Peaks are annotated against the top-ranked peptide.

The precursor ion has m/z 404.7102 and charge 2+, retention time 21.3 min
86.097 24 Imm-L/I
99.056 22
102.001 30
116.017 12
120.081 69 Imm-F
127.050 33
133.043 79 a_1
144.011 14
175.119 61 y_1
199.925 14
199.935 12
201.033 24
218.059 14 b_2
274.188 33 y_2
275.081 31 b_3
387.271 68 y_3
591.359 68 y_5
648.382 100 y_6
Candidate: C[Carbamidomethyl]GGFLVR
Estimated confidence: secure
Modified residues: carbamidomethylation on C1 | Formula: C35H57N11O9S | Explained intensity: 77% | Cleavages seen: 6 of 6 | Protein: Cathepsin G (CTSG, P08311) | Species: Homo sapiens | Precursor neutral mass: 807.406 Da | Order taken from the database: none

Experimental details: Sampled organism(s): Homo sapiens. Recorded for this sample: material: neutrophil extracellular trap proteins (nuclease-released); treatment: PMA (phorbol 12-myristate 13-acetate); dose: 50 nM; time: 4 h stimulation; medium: RPMI 1640 with 2% human AB serum. Protease for the digest: trypsin. Mass spectrometer: Q Exactive.